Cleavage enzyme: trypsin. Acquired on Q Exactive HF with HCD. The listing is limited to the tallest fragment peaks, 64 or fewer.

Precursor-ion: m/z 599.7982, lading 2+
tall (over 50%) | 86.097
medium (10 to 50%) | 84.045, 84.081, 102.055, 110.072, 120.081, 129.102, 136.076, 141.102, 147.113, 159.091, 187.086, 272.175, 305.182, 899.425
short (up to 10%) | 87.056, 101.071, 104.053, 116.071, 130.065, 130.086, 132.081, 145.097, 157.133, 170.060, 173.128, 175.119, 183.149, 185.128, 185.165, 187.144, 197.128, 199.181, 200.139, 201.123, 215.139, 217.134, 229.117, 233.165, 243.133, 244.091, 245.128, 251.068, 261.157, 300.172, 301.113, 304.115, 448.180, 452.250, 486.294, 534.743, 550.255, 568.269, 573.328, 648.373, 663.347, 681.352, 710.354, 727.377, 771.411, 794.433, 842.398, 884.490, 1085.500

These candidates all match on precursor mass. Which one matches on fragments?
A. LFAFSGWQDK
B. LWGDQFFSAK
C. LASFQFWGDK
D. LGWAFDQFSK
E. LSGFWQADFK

LWGDQFFSAK (B).

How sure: 99%
Peak labels: 84.045 -> Q-NH3 immonium | 84.081 -> K-NH3 immonium | 86.097 -> L/I immonium | 101.071 -> Q immonium | 120.081 -> F immonium | 129.102 -> y1-H2O | 130.086 -> y1-NH3 | 147.113 -> y1 | 159.091 -> W immonium | 200.139 -> y2-H2O | 201.123 -> y2-NH3 | 244.091 -> internal DQ | 272.175 -> a2 | 300.172 -> b2 | 301.113 -> internal GDQ | 305.182 -> y3 | 448.180 -> internal GDQF | 452.250 -> y4 | 534.743 -> y9-NH3++ | 710.354 -> y6-NH3 | 727.377 -> y6 | 842.398 -> y7 | 899.425 -> y8 | 1085.500 -> y9